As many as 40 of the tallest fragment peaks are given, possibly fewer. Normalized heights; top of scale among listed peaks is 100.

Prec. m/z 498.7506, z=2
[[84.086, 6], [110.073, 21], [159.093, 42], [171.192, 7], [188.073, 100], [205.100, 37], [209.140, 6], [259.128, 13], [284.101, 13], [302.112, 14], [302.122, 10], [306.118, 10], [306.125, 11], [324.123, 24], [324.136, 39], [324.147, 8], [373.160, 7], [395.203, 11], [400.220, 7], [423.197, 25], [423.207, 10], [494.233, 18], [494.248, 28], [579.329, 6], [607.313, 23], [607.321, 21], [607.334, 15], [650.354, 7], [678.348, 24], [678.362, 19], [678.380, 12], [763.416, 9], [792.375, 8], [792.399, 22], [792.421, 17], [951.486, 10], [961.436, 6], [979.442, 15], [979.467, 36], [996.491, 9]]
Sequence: GEHVALANW
Conf.: 99%
Modifications: none; Calculated mass: 995.4825 Da; Organism: Homo sapiens; Observed mass: 995.487 Da
Identified fragments: 110.073 (Imm-H) | 159.093 (Imm-W) | 205.100 (y1) | 302.112 (y2-NH3) | 306.118 (b3-H2O) | 324.136 (b3) | 395.203 (a4) | 423.197 (b4) | 494.233 (b5) | 579.329 (a6) | 607.321 (b6) | 678.362 (b7) | 792.399 (b8) | 996.491 (p)

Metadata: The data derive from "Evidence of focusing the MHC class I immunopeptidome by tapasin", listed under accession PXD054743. The sample originates from Homo sapiens. The study asks whether the peptide-editing chaperone tapasin focuses the MHC class I peptide repertoire toward high-affinity ligands. MHC class I peptides were eluted from 721.220 cells engineered to express tapasin and one of three closely related allomorphs: HLA-B*44:02 (tapasin dependent), HLA-B*44:05 (tapasin independent) or HLA-B*44:05 W147A (tapasin dependent). The peptides of each line were fractionated into pools and analysed by mass spectrometry. Sample conditions: strain: LCL 721.220; material: B-lymphoblast cell line; genotype: HLA-B*44:02 with tapasin; extract: MHC class I immunoaffinity purified peptides, acid eluted; fraction: 8. Digestion enzyme: none used. Measured on TripleTOF 5600.